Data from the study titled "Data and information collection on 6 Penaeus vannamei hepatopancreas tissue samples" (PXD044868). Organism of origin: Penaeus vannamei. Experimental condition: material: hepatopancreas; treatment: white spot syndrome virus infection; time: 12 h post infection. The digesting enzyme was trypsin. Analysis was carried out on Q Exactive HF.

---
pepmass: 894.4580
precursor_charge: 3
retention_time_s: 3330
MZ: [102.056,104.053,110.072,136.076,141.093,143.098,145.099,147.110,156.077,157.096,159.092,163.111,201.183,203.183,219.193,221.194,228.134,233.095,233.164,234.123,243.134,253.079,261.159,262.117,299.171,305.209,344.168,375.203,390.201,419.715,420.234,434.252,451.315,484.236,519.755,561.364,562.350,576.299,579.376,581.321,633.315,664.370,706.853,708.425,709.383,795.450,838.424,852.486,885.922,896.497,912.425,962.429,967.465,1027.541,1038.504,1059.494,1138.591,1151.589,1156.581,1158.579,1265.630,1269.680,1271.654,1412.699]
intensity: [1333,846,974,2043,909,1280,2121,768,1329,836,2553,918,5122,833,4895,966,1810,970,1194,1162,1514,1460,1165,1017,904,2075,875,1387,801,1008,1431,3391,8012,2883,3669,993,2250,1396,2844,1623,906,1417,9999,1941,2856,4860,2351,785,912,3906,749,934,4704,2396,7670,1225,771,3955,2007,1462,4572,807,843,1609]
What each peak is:
m/z 451.315: y1 +K[iTRAQ8plex]
m/z 579.376: y2 +Q
m/z 708.425: y3 +E
m/z 795.450: y4 +S
m/z 896.497: y5 +T
m/z 1027.541: y6 +M
m/z 1156.581: y7 +E
m/z 434.252: b1 +[iTRAQ8plex]-E
m/z 581.321: b2 +F
m/z 709.383: b3 +Q
m/z 838.424: b4 +E
m/z 967.465: b5 +E
m/z 1038.504: b6 +A
m/z 1151.589: b7 +L
m/z 1265.630: b8 +N
m/z 1412.699: b9 +F
m/z 561.364: y2-H2O
m/z 562.350: y2-NH3
m/z 228.134: LN internal
m/z 233.095: MT internal
m/z 233.164: FL-CO internal
m/z 234.123: NF-CO internal
m/z 243.134: LE internal
m/z 261.159: FL internal
m/z 262.117: NF internal
m/z 299.171: ALN internal
m/z 375.203: LNF internal
m/z 390.201: FLE internal
m/z 102.056: immonium E
m/z 104.053: immonium M
Peptide: [iTRAQ8plex]-EFQEEALNFLEMTSEQK[iTRAQ8plex] 99%
Monoisotopic mass: 2680.3516 Da
Precursor error: +0.2 ppm
Intensity explained: 55%
Protein match: Putative ADP-ribose pyrophosphatase, mitochondrial (C7M84_015852, A0A423U9J0)
Protein positions: 172-188
Precursor neutral mass: 2680.352 Da